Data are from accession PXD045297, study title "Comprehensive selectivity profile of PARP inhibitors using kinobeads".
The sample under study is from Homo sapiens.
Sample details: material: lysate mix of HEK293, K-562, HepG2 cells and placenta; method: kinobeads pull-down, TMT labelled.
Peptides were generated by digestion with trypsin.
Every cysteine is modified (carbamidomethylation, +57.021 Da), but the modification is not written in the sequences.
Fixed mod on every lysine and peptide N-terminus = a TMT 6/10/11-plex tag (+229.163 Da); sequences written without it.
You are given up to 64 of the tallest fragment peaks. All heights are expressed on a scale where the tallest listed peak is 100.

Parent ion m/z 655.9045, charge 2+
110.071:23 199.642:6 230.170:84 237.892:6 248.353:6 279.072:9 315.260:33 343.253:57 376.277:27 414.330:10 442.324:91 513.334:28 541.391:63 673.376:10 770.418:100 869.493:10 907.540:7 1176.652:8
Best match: LVVPCHK [99%]
PTMs: only the fixed ones; Molecular formula: C54[13C]8H105N13[15N]2O13S; Explained intensity: 93%; Bond coverage: 6 of 6; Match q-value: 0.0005; Protein's organism: Homo sapiens; Order not shown by the fragments: none
Interpreted peaks: 110.07: imm(H), 230.17: tag ion, 315.26: a1, 343.25: b1, 376.28: y1, 414.33: a2, 442.32: b2, 513.33: y2, 541.39: b3, 673.38: y3, 770.42: y4, 869.49: y5